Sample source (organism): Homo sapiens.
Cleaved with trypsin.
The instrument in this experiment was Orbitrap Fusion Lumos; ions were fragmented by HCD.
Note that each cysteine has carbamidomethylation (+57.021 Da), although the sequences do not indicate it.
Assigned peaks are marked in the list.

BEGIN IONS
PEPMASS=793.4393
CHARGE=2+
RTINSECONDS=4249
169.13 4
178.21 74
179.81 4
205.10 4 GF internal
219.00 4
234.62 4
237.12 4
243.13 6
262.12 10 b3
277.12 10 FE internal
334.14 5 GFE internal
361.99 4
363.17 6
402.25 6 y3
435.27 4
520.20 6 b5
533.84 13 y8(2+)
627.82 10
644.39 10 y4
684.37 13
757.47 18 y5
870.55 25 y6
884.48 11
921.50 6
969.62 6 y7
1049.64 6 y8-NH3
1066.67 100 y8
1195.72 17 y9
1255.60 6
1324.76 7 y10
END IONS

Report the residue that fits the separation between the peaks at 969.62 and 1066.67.
The spacing of 97.05 matches proline (P), whose residue mass is 97.05.

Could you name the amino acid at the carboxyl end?
R, that is, arginine.

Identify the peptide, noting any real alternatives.
GGFEEPVLLK[GG]NIR (prob. 99%)

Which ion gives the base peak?
Peak m/z 1066.67 -> y8: the last 8 residues (PVLLKNIR), charge 1+.

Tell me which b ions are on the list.
b3 and b5.